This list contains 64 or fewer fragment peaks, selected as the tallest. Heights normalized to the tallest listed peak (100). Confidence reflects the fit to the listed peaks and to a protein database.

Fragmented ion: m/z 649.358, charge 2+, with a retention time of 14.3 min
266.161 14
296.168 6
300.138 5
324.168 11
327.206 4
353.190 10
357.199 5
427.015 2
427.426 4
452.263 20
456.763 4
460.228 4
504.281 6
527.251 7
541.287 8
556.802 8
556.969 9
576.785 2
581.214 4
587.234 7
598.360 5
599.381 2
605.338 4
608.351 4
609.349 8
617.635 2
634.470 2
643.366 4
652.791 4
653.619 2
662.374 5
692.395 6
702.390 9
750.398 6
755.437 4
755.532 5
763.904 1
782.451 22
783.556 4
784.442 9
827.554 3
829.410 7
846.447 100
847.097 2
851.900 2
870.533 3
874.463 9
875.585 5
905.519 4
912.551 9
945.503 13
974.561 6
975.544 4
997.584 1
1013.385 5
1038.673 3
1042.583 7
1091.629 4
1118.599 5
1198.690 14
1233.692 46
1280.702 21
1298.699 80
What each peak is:
m/z 605.338: y(5)
m/z 662.374: y(6)
m/z 846.447: y(8)
m/z 974.561: y(9)
m/z 324.168: b(3)
m/z 452.263: b(4)
m/z 905.519: b(9)
m/z 782.451: y(8)-64
m/z 829.410: y(8)-17
m/z 296.168: a(3)
Rank 1: VSHKPSGLVM(+15.99)AR
ID confidence: 90%
PTMs: oxidation on M10 | Calculated monoisotopic mass: 1296.6972 Da | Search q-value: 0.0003 | Protein: Dual specificity mitogen-activated protein kinase kinase 1 (MAP2K1, Q02750) | Residues: 85-96 | Protein's organism: Homo sapiens | Observed mass: 1296.701 Da | Order not shown by the fragments: V1-H3, P5-S6, L8-V9, M10-R12

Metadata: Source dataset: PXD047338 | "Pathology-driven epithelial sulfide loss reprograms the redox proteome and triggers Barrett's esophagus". organism=Homo sapiens. The study examines protein persulfidation and total proteome changes in esophageal epithelium across healthy squamous, reflux-exposed (GERD) and metaplastic (Barrett's esophagus) tissue from patients. Experimental models altering hydrogen sulfide levels are also used. Conditions of this sample: material: esophageal biopsy. Proteins were subjected to digestion with trypsin. Recorded on timsTOF Pro 2.